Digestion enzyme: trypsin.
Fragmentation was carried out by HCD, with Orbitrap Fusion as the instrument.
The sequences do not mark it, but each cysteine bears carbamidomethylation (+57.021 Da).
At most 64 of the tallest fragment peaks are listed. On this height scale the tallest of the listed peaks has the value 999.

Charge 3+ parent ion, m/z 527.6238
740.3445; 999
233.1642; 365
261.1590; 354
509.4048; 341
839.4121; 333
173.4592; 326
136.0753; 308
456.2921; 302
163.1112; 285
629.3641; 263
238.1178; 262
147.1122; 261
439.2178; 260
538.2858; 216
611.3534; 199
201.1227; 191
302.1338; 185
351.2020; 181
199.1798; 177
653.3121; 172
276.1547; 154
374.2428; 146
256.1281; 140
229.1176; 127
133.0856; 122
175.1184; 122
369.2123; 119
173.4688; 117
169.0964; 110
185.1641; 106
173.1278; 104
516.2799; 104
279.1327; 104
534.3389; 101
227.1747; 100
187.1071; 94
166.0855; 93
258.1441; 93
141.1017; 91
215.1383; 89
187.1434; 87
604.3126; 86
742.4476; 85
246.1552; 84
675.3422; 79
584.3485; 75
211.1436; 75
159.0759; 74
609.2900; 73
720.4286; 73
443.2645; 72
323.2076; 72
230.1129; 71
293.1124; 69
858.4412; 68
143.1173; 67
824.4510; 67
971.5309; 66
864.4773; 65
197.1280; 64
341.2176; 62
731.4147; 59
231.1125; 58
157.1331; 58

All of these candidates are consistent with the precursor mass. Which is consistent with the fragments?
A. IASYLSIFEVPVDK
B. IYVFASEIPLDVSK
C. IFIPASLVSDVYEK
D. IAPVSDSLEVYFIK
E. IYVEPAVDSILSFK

Answer: C

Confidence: very high
Annotation:
136.0753  imm(Y)
141.1017  int PA-CO
147.1122  y1
159.0759  int AS
169.0964  int PA
173.1278  int SL-CO
187.1071  int VS
201.1227  int SL
211.1436  int IP
233.1642  a2
238.1178  int PAS-H2O
256.1281  int PAS
258.1441  y2-H2O
261.1590  b2
276.1547  y2
293.1124  int YE
302.1338  int VSD
369.2123  int IPAS
374.2428  b3
439.2178  y3
538.2858  y4
604.3126  y11 2+
611.3534  b6-H2O
629.3641  b6
653.3121  y5
740.3445  y6
742.4476  b7
839.4121  y7